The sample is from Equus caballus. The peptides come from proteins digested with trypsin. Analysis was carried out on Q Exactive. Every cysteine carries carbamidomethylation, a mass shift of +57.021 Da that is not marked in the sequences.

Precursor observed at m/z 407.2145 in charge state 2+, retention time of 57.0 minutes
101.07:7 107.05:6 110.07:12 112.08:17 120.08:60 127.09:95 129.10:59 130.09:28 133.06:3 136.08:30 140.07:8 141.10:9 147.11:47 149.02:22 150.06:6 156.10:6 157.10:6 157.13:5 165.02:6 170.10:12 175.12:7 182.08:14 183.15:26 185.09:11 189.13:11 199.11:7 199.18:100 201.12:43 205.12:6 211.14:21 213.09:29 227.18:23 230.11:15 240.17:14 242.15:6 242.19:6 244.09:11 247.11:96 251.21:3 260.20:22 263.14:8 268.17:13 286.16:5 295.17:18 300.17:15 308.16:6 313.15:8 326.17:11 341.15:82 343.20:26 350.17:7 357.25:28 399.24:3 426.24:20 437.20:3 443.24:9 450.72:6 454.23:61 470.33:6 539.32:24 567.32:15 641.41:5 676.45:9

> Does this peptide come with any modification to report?
None.

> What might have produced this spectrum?
LPDQLPM, fairly confident

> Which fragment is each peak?
247.11 [y2], 454.23 [b4], 183.15 [a2], 539.32 [a5], 211.14 [b2], 426.24 [a4], 567.32 [b5], 326.17 [b3], 101.07 [Q immonium], 150.06 [y1], 308.16 [b3-18], 437.20 [b4-17]

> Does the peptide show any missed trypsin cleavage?
None present.

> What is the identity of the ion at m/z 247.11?
m/z 247.11 corresponds to y2, i.e. the last 2 residues (PM), charge 1+.

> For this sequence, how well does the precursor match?
m/z (calc) = 407.2124; error = +5.2 ppm.